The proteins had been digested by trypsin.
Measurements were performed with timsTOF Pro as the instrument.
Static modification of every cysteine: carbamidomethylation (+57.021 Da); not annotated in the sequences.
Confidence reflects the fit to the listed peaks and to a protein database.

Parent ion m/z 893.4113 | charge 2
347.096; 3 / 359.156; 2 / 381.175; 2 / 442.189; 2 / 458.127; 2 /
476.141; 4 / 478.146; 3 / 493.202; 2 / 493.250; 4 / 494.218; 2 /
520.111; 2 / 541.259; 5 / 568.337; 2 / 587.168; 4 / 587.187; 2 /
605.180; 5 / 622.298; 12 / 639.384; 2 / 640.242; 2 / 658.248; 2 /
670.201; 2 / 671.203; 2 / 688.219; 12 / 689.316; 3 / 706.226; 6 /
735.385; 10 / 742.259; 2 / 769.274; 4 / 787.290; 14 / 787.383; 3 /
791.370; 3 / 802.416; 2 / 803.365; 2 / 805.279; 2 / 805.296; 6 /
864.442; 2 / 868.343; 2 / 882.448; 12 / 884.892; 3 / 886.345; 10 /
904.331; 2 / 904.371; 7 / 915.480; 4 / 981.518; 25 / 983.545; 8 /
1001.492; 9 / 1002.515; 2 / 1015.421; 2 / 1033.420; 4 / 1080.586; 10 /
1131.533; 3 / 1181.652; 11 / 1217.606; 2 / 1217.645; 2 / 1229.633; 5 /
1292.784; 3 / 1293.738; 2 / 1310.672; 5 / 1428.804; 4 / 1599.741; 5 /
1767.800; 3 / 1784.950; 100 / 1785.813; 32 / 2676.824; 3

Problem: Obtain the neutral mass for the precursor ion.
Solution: A neutral mass of 1784.808 Da follows from (m/z − 1.00728) × 2.

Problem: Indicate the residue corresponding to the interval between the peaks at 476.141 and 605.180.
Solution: A gap of 129.039 fits glutamate (E), residue mass 129.043.

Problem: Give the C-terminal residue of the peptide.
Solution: Lysine, K.

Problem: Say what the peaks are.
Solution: b3 347.10, b4-H2O 458.13, b4 476.14, y5 493.25, b5-H2O 587.17, b5 605.18, y6 622.30, b6-H2O 688.22, b6 706.23, y7 735.39, b7-H2O 787.29, y14-H2O^2 791.37, b7 805.30, y8-H2O 864.44, y8 882.45, precursor-NH3^2 884.89, b8-H2O 886.35, b8 904.37, y9 981.52, b9-H2O 1033.42, y10 1080.59, y12 1310.67, y14 1599.74, precursor 1785.81

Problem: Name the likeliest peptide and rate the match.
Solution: EGCEETVVFIETGTSK
Reliability: firm

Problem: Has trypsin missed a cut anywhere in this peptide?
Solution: The peptide contains none.